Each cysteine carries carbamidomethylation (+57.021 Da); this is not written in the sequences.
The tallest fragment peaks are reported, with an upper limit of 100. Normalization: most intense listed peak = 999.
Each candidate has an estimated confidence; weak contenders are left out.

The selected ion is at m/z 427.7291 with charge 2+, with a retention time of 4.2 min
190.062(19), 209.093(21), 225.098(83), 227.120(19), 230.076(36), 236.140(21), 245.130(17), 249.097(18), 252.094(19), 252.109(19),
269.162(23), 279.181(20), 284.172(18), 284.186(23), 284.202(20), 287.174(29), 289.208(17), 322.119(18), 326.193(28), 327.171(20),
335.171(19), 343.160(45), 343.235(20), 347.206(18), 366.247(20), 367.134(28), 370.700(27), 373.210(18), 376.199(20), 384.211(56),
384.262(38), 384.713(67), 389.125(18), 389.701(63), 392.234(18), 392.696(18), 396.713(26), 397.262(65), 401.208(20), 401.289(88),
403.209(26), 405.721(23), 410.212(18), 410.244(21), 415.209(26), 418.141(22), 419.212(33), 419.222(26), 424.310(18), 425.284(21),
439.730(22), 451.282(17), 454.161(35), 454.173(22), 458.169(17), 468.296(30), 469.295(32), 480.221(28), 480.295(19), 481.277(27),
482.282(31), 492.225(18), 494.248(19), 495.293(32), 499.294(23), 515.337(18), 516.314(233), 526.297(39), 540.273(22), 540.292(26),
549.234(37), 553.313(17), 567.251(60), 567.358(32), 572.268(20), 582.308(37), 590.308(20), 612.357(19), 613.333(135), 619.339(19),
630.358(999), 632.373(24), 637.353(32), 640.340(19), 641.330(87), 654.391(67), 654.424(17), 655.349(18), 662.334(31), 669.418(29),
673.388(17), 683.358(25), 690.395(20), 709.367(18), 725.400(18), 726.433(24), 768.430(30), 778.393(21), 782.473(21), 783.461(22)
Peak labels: 401.289 (y3); 516.314 (y4); 630.358 (y5); 225.098 (b2); 454.173 (b4); 567.251 (b5); 384.262 (y3-NH3); 499.294 (y4-NH3); 613.333 (y5-NH3); 322.119 (b3-NH3); 662.334 (b6-H2O); 419.212 (p-NH3(2+)); 230.076 (int ND); 343.160 (int NDL)
Peptide: HSNDLLR (prob. 65%) / SHNDLLR (prob. 15%)
Observed mass: 853.444 Da

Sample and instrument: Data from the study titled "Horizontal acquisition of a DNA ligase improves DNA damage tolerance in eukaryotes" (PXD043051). The biological material was derived from Adineta vaga. The enzyme used for digestion was trypsin. Analysis was carried out on timsTOF Pro.